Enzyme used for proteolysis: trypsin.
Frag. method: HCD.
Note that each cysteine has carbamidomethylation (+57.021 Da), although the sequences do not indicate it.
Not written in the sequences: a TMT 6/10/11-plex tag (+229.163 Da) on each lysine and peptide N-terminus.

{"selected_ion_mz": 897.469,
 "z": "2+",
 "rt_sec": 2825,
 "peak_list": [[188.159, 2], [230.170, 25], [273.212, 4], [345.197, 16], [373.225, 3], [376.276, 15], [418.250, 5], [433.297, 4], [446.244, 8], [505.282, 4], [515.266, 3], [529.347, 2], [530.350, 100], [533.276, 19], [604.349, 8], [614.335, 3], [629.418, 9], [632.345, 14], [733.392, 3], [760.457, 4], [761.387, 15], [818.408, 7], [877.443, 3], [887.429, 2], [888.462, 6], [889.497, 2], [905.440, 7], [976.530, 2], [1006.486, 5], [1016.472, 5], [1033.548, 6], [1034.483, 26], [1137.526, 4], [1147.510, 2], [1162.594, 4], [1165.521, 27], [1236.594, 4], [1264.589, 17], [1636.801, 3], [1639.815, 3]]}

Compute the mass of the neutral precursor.
Mass (neutral) 1792.923 Da, computed as (m/z − 1.00728) × 2.

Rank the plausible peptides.
DTSVEGSEMVPGK (prob. 99%)

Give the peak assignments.
230.170: cleaved tag; 345.197: b_1; 376.276: y_1; 418.250: a_2; 433.297: y_2; 446.244: b_2; 505.282: a_3; 515.266: b_3-H2O; 530.350: y_3; 533.276: b_3; 604.349: a_4; 614.335: b_4-H2O; 629.418: y_4; 632.345: b_4; 733.392: a_5; 760.457: y_5; 761.387: b_5; 818.408: b_6; 877.443: a_7; 887.429: b_7-H2O; 888.462: parent-H2O^2; 889.497: y_6; 905.440: b_7; 976.530: y_7; 1006.486: a_8; 1016.472: b_8-H2O; 1033.548: y_8; 1034.483: b_8; 1137.526: a_9; 1147.510: b_9-H2O; 1162.594: y_9; 1165.521: b_9; 1236.594: a_10; 1264.589: b_10

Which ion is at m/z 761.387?
The ion at m/z 761.387 is b_5, corresponding to the first 5 residues (DTSVE), charge 1+.

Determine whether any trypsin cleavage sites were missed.
Count: 0.

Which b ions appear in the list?
b1, b2, b3, b4, b5, b6, b7, b8, b9 and b10.

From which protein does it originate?
Regulator of chromosome condensation (RCC1, P18754, Homo sapiens), residues 102 to 114 (shared; other genes: 1).